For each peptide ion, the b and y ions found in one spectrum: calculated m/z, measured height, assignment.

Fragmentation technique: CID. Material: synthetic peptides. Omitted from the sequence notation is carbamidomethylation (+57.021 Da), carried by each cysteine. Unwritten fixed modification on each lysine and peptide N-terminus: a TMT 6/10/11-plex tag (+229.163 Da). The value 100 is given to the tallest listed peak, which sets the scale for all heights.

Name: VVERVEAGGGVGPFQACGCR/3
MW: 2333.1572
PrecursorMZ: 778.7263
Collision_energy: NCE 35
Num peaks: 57
276.6045 1 y4(2+)
329.2386 14 b1
335.1496 1 y2
357.2290 15 b4(2+)
376.1523 10 y6(2+)
392.1711 13 y3
406.7632 4 b5(2+)
428.3070 11 b2
449.6866 1 y7(2+)
471.2845 24 b6(2+)
498.2129 8 y8(2+)
506.8031 4 b7(2+)
526.7236 17 y9(2+)
535.3138 17 b8(2+)
552.2017 24 y4
557.3496 18 b3
563.8245 11 b9(2+)
576.2579 3 y10(2+)
592.3353 61 b10(2+)
604.7686 3 y11(2+)
623.2388 42 y5
633.2794 7 y12(2+)
641.8694 51 b11(2+)
661.7900 8 y13(2+)
670.3802 85 b12(2+)
697.3086 8 y14(2+)
713.4507 4 b4
718.9066 14 b13(2+)
751.2974 39 y6
761.8299 7 y15(2+)
792.4408 23 b14(2+)
812.5192 3 b5
856.4701 72 b15(2+)
889.4147 49 y17(2+)
891.9886 32 b16(2+)
898.3658 20 y7
941.5618 10 b6
953.9360 7 y18(2+)
972.0040 11 b17(2+)
995.4186 55 y8
1000.5147 4 b18(2+)
1003.4702 69 y19(2+)
1012.5989 8 b7
1052.4401 100 y9
1069.6204 4 b8
1080.5300 45 b19(2+)
1126.6418 6 b9
1151.5084 7 y10
1183.6632 11 b10
1208.5299 6 y11
1265.5514 13 y12
1282.7317 17 b11
1322.5729 15 y13
1339.7532 10 b12
1393.6100 20 y14
1522.6526 3 y15
1621.7209 4 y16

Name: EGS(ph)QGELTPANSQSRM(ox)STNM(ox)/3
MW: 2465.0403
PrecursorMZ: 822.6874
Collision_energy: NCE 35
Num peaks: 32
280.0962 3 y2
359.2128 2 b1
381.1439 2 y3
468.1759 3 y4
537.2211 2 y9(2+)
583.2326 1 b3
594.2426 3 y10(2+)
615.2113 5 y5
678.2875 100 y12(2+)
711.2912 5 b4
728.8114 28 y13(2+)
768.3127 10 b5
771.3124 24 y6
785.3534 13 y14(2+)
858.3444 12 y7
878.3854 2 y16(2+)
897.3553 16 b6
926.4254 13 b15(2+)
986.4030 4 y8
999.9431 29 b16(2+)
1010.4393 18 b7
1043.4591 11 b17(2+)
1073.4351 7 y9
1093.9829 59 b18(2+)
1111.4871 14 b8
1151.0044 28 b19(2+)
1187.4779 3 y10
1279.5769 4 b10
1355.5679 12 y12
1393.6198 2 b11
1456.6155 2 y13
1480.6519 1 b12

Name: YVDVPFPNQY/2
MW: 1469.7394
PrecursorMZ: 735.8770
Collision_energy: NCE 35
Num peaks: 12
310.1397 2 y2
492.3019 2 b2
521.2354 64 y4
607.3289 3 b3
668.3038 1 y5
706.3973 66 b4
765.3566 54 y6
803.4501 2 b5
864.4250 1 y7
950.5185 100 b6
979.4520 1 y8
1161.6141 3 b8

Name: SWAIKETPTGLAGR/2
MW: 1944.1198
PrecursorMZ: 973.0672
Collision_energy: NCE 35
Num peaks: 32
317.2022 18 b1
386.7192 2 y8(2+)
416.2616 3 y4
473.2831 16 y5
503.2816 22 b2
574.3307 56 y6
629.8694 13 y10(2+)
637.8791 18 b7(2+)
671.3835 65 y7
686.4055 19 b8(2+)
687.4027 32 b4
721.9301 21 y12(2+)
736.9293 14 b9(2+)
765.4401 36 b10(2+)
772.4312 100 y8
814.9697 60 y13(2+)
821.9821 43 b11(2+)
857.5006 44 b12(2+)
886.0114 28 b13(2+)
901.4738 51 y9
1044.6606 48 b5
1173.7032 100 b6
1258.7317 56 y10
1274.7509 43 b7
1371.8157 34 y11
1442.8528 34 y12
1472.8513 6 b9
1529.8728 4 b10
1628.9321 21 y13
1642.9569 11 b11
1713.9940 7 b12
1771.0154 25 b13

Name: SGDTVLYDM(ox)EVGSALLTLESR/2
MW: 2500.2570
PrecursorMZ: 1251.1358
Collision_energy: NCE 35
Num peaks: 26
489.2506 48 b3
590.2983 10 b4
605.3253 10 y5
689.3668 19 b5
718.4094 10 y6
802.4508 33 b6
831.4935 10 y7
902.5306 5 y8
965.5141 29 b7
989.5626 5 y9
1046.5841 29 y10
1080.5410 100 b8
1145.6525 19 y11
1227.5764 5 b9
1274.6951 10 y12
1356.6190 14 b10
1421.7305 62 y13
1455.6875 14 b11
1512.7090 5 b12
1536.7574 19 y14
1599.7410 5 b13
1670.7781 5 b14
1699.8207 14 y15
1783.8622 10 b15
1812.9048 10 y16
1911.9733 5 y17

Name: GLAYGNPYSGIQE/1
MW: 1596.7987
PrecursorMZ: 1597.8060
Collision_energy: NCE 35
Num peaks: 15
471.3128 9 b3
634.3762 20 b4
691.3976 16 b5
793.3727 12 y7
805.4406 100 b6
902.4933 12 b7
907.4156 1 y8
964.4371 1 y9
1065.5566 39 b8
1127.5004 2 y10
1152.5887 34 b9
1198.5375 3 y11
1209.6101 47 b10
1322.6942 74 b11
1450.7528 56 b12

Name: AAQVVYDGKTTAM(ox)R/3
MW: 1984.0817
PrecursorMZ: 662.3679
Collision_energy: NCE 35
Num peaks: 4
505.2867 100 y7(2+)
599.3714 17 b4
832.4746 17 b12(2+)
976.5301 100 b7

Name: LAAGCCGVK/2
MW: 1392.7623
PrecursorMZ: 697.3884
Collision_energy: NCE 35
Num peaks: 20
343.2543 32 b1
346.7018 3 y4(2+)
376.2757 89 y1
414.2914 40 b2
426.7171 1 y5(2+)
455.2278 3 y6(2+)
475.3441 5 y2
485.3285 41 b3
490.7464 3 y7(2+)
526.2650 6 y8(2+)
532.3656 20 y3
542.3500 20 b4
692.3962 6 y4
852.4269 21 y5
862.4113 12 b6
909.4484 78 y6
919.4327 21 b7
980.4855 44 y7
1018.5012 75 b8
1051.5226 100 y8

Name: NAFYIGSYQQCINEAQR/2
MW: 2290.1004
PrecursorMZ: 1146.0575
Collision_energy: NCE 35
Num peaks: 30
344.2131 8 b1
374.2146 6 y3
415.2502 16 b2
503.2572 3 y4
562.3187 31 b3
617.3002 7 y5
698.8173 2 y11(2+)
725.3820 51 b4
730.3842 4 y6
838.4661 49 b5
865.4017 1 y14(2+)
890.4149 12 y7
895.4875 20 b6
974.4545 1 y16(2+)
982.5195 14 b7
1018.4734 15 y8
1273.6415 14 b9
1309.5953 20 y10
1396.6274 27 y11
1401.7001 11 b10
1453.6488 100 y12
1561.7307 5 b11
1566.7329 43 y13
1674.8147 7 b12
1729.7963 34 y14
1788.8577 4 b13
1876.8646 14 y15
1917.9003 11 b14
1947.9017 14 y16
1988.9374 2 b15

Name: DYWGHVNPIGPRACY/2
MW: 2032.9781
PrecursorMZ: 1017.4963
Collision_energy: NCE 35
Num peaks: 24
345.1971 26 b1
508.2605 26 b2
666.3028 37 y5
694.3398 32 b3
723.3243 63 y6
751.3613 32 b4
811.4255 26 b12(2+)
836.4083 26 y7
845.4014 26 y14(2+)
846.9440 11 b13(2+)
888.4202 63 b5
926.9594 21 b14(2+)
933.4611 100 y8
987.4886 68 b6
1047.5040 79 y9
1101.5315 74 b7
1146.5724 42 y10
1198.5842 11 b8
1283.6313 42 y11
1311.6683 32 b9
1340.6528 58 y12
1368.6898 16 b10
1526.7322 26 y13
1689.7954 37 y14

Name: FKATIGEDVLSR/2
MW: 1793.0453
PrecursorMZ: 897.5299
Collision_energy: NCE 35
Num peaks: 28
375.2350 3 y3
377.2386 4 b1
444.7429 2 y8(2+)
474.3035 72 y4
538.8470 2 b6(2+)
589.3304 24 y5
603.3683 6 b7(2+)
660.8818 100 b8(2+)
709.4142 13 y11(2+)
710.4160 37 b9(2+)
718.3730 2 y6
734.4965 21 b2
766.9581 11 b10(2+)
775.3945 17 y7
805.5336 13 b3
810.4741 12 b11(2+)
888.4785 20 y8
906.5813 11 b4
989.5262 14 y9
1019.6653 15 b5
1060.5634 21 y10
1076.6869 5 b6
1205.7294 24 b7
1320.7563 87 b8
1417.8212 9 y11
1419.8248 8 b9
1532.9088 5 b10
1619.9409 10 b11

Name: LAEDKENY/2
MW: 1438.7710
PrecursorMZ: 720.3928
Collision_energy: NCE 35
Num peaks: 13
343.2543 11 b1
414.2914 9 b2
508.3130 12 b5(2+)
513.7507 3 y6(2+)
543.3340 14 b3
549.2692 1 y7(2+)
572.8344 37 b6(2+)
629.8558 100 b7(2+)
658.3609 69 b4
782.4246 62 y4
897.4515 15 y5
1026.4941 9 y6
1097.5312 25 y7

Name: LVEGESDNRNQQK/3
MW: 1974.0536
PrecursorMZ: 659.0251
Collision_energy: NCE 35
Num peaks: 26
343.2543 8 b1
376.2757 10 y1
442.3227 7 b2
451.7721 2 y5(2+)
504.3343 5 y2
508.7936 100 y6(2+)
566.3071 2 y7(2+)
571.3653 12 b3
609.8231 28 y8(2+)
615.3198 14 b9(2+)
628.3867 36 b4
632.3929 8 y3
672.3412 3 b10(2+)
674.3444 2 y9(2+)
702.8551 22 y10(2+)
736.3705 2 b11(2+)
746.4358 7 y4
757.4293 13 b5
767.3764 11 y11(2+)
800.3998 5 b12(2+)
816.9106 22 y12(2+)
844.4614 3 b6
902.5369 8 y5
959.4883 52 b7
1016.5798 1 y6
1073.5312 1 b8

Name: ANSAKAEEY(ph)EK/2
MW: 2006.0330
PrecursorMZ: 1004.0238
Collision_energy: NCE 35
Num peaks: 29
301.2073 7 b1
376.2757 57 y1
415.2502 10 b2
465.7923 2 b5(2+)
501.3109 6 b6(2+)
502.2823 19 b3
503.7202 3 y5(2+)
505.3183 12 y2
565.8322 7 b7(2+)
573.3194 12 b4
630.3535 9 b8(2+)
717.8677 23 y7(2+)
748.3480 53 y3
751.8683 9 b9(2+)
753.3863 15 y8(2+)
796.9023 43 y9(2+)
816.3896 18 b10(2+)
853.9238 43 y10(2+)
877.3906 66 y4
930.5773 100 b5
1077.4703 57 y6
1130.6570 67 b7
1259.6996 46 b8
1434.7281 18 y7
1502.7292 7 b9
1505.7653 10 y8
1592.7974 11 y9
1631.7719 40 b10
1706.8402 7 y10